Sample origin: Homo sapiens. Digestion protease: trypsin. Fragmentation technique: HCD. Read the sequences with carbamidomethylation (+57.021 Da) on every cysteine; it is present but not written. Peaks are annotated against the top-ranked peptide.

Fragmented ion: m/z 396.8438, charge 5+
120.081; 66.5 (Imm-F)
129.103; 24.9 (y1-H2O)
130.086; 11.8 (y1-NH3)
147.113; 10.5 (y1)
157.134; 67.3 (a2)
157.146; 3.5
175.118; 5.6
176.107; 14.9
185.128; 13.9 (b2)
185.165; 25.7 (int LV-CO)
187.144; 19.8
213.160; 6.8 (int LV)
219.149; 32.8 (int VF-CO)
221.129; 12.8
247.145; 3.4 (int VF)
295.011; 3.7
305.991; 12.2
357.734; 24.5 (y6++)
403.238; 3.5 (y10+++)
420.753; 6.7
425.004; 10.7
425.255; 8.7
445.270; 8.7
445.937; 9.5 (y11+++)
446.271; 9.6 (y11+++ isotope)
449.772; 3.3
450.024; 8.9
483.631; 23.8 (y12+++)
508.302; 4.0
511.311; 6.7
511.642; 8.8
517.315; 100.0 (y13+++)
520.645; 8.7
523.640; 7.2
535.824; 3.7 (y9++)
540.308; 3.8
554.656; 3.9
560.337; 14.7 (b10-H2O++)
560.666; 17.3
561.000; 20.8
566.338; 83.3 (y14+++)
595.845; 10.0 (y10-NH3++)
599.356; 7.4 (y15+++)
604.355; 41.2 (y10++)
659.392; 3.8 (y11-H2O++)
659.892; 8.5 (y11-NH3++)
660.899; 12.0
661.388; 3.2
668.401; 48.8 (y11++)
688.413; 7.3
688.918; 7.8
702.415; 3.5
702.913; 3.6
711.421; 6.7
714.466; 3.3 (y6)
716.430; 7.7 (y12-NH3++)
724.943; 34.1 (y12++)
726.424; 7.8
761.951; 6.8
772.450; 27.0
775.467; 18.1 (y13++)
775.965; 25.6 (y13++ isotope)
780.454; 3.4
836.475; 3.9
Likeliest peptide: ALVFTLKHRAEIRAQVK - confident, 99%
PTMs: none; Precursor mass error: +1.7 ppm; Intensity explained: 72%; Cleavages seen: 9 of 16; Species: Homo sapiens; Neutral mass: 1979.183 Da